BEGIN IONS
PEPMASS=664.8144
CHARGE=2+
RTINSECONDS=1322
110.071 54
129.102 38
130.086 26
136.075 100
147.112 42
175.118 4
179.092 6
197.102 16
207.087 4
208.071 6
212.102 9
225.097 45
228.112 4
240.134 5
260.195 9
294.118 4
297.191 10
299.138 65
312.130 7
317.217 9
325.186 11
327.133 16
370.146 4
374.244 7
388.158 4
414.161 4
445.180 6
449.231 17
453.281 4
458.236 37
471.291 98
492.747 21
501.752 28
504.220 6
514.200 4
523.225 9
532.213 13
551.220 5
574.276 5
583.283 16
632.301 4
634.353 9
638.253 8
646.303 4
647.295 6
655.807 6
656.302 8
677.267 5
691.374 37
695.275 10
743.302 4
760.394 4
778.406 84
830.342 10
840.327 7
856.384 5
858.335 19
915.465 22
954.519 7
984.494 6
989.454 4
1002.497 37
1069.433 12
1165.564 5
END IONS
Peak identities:
- y1, 147.112
- y2, 260.195
- y3, 317.217
- y5, 471.291
- y6, 634.353
- y7, 691.374
- y8, 778.406
- y9, 915.465
- y9++, 458.236
- y10, 1002.497
- y10++, 501.752
- y11, 1165.564
- y11++, 583.283
- b2, 327.133
- b3, 414.161
- b4, 551.220
- b5, 638.253
- b6, 695.275
- b7, 858.335
- b10, 1069.433
- y1-H2O, 129.102
- y1-NH3, 130.086
- y8-H2O, 760.394
- y9-H2O++, 449.231
- y10-H2O, 984.494
- y10-H2O++, 492.747
- y11-H2O++, 574.276
- b6-H2O, 677.267
- b7-H2O, 840.327
- a2, 299.138
- a4, 523.225
- a7, 830.342
- p-H2O++, 655.807
- p-NH3++, 656.302
- internal SH-CO, 197.102
- internal SH-H2O, 207.087
- internal PGG, 212.102
- internal SH, 225.097
- internal SHS-H2O, 294.118
- internal SHS, 312.130
- internal PGGL, 325.186
- internal YSH, 388.158
- internal HSGY, 445.180
- H immonium, 110.071
- Y immonium, 136.075
Plausible peptides:
- YYSHSGYPGGLK [secure, 99%]
PTMs: none
Calculated mass: 1327.6197 Da
Share of listed intensity explained: 90%
Bonds covered: 10 of 11
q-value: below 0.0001

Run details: Digestion was done with trypsin. These are HCD spectra acquired on Orbitrap Exploris 480.